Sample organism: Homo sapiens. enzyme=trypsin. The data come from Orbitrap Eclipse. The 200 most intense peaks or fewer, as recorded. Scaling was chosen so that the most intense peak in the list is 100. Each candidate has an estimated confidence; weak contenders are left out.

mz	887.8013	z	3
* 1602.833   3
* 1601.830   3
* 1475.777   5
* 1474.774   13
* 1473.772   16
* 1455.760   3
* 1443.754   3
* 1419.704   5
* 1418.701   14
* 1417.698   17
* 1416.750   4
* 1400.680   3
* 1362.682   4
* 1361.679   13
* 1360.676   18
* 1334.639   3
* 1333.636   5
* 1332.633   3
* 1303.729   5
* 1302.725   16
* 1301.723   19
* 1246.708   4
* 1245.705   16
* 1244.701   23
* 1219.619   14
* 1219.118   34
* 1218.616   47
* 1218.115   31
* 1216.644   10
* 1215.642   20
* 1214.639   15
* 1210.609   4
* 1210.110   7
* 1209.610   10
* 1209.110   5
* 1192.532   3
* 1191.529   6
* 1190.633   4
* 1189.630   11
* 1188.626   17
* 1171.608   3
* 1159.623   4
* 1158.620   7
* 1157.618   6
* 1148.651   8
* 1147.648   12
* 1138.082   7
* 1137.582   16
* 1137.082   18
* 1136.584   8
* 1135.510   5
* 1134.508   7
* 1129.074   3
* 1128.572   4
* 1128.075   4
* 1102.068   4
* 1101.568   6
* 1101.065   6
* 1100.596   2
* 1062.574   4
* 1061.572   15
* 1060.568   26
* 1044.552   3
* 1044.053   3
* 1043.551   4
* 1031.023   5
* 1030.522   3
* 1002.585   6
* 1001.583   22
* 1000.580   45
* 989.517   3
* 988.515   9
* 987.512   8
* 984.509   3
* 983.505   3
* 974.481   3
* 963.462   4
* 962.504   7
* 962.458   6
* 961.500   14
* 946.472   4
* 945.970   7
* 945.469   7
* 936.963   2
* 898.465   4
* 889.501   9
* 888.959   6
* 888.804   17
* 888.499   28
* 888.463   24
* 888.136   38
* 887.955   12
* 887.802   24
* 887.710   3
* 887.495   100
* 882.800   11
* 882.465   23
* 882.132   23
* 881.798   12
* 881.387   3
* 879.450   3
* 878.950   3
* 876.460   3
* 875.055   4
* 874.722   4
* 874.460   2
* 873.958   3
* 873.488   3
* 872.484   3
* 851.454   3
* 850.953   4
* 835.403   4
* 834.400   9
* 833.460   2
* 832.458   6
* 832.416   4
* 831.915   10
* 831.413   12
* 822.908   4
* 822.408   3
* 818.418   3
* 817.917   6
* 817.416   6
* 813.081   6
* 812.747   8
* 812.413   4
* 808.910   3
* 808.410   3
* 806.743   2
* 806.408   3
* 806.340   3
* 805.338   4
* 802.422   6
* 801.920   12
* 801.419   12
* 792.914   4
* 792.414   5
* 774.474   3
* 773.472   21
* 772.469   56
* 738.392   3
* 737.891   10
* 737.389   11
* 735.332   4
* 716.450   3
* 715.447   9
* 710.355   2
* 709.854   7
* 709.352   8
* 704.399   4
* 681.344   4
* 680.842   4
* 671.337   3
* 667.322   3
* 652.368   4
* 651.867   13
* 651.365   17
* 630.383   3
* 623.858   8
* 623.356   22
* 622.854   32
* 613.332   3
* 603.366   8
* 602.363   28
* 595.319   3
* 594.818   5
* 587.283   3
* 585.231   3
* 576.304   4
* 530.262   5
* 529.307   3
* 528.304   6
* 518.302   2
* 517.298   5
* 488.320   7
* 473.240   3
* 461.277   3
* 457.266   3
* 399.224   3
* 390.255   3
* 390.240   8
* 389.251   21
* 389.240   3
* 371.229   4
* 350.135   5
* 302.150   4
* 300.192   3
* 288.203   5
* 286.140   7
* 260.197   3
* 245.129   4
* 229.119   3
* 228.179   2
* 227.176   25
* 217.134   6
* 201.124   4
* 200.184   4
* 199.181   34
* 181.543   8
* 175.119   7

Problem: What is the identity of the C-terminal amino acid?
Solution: That is arginine (R).

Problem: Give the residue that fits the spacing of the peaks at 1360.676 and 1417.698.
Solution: A difference of 57.022 is observed; it matches glycine (G), residue mass 57.021.

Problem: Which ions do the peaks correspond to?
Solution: 175.119 y1, 199.181 a2, 200.184 a2+i, 201.124 int. VT, 217.134 int. PF-28, 227.176 b2, 228.179 b2+i, 229.119 int. EV, 245.129 int. PF, 286.140 int. LDG, 288.203 y2, 302.150 int. GPF, 350.135 int. YAD, 389.251 y3, 390.240 b3, 390.255 y3+i, 399.224 int. LDGI, 461.277 b4, 473.240 int. PFLD, 488.320 y4, 530.262 int. PFLDG, 576.304 b5, 594.818 b10^2, 595.319 b10^2+i, 602.363 y5, 603.366 y5+i, 622.854 y11^2, 623.356 y11^2+i, 623.858 y11^2+2i, 651.365 y12^2, 651.867 y12^2+i, 652.368 y12^2+2i, 680.842 b12^2, 681.344 b12^2+i, 704.399 b6, 709.352 b13^2, 709.854 b13^2+i, 710.355 b13^2+2i, 715.447 y6, 716.450 y6+i, 737.389 y14^2, 737.891 y14^2+i, 738.392 y14^2+2i, 772.469 y7, 773.472 y7+i, 774.474 y7+2i, 792.414 y15-18^2, 792.914 y15-18^2+i, 801.419 y15^2, 801.920 y15^2+i, 802.422 y15^2+2i, 812.413 y22^3, 812.747 y22^3+i, 813.081 y22^3+2i, 822.408 b15-18^2, 822.908 b15-18^2+i, 831.413 b15^2, 831.915 b15^2+i, 832.416 b15^2+2i, 832.458 b7, 833.460 b7+i, 850.953 y16^2, 851.454 y16^2+i, 878.950 b16-18^2, 879.450 b16-18^2+i, 881.798 p-18^3, 882.132 p-17^3, 882.465 p-17^3+i, 882.800 p-17^3+2i, 887.802 p^3, 888.136 p^3+i, 888.463 p^3+2i, 888.804 p^3+3i, 936.963 b17-17^2, 945.469 b17^2, 945.970 b17^2+i, 946.472 b17^2+2i, 961.500 b8, 962.504 b8+i, 1000.580 y9, 1001.583 y9+i, 1002.585 y9+2i, 1030.522 b19^2, 1031.023 b19^2+i, 1043.551 y19^2, 1044.053 y19^2+i, 1044.552 y19^2+2i, 1060.568 b9, 1061.572 b9+i, 1062.574 b9+2i, 1101.065 y20^2, 1101.568 y20^2+i, 1102.068 y20^2+2i, 1128.075 b21-18^2, 1128.572 b21-18^2+i, 1129.074 b21-18^2+2i, 1136.584 y21^2, 1137.082 b21^2, 1137.582 b21^2+i, 1138.082 b21^2+2i, 1147.648 y10, 1148.651 y10+i, 1171.608 b10-17, 1188.626 b10, 1189.630 b10+i, 1190.633 b10+2i, 1209.110 y22-18^2, 1209.610 y22-17^2, 1210.110 y22-17^2+i, 1210.609 y22-17^2+2i, 1218.115 y22^2, 1218.616 y22^2+i, 1219.118 y22^2+2i, 1219.619 y22^2+3i, 1244.701 y11, 1245.705 y11+i, 1246.708 y11+2i, 1301.723 y12, 1302.725 y12+i, 1303.729 y12+2i, 1360.676 b12, 1361.679 b12+i, 1362.682 b12+2i, 1400.680 b13-17, 1416.750 y13, 1417.698 b13, 1418.701 b13+i, 1419.704 b13+2i, 1455.760 y14-18, 1473.772 y14, 1474.774 y14+i, 1475.777 y14+2i, 1601.830 y15, 1602.833 y15+i

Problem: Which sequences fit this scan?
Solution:
1. LIYADKQEVQGDGPFLDGINVTIR, 99%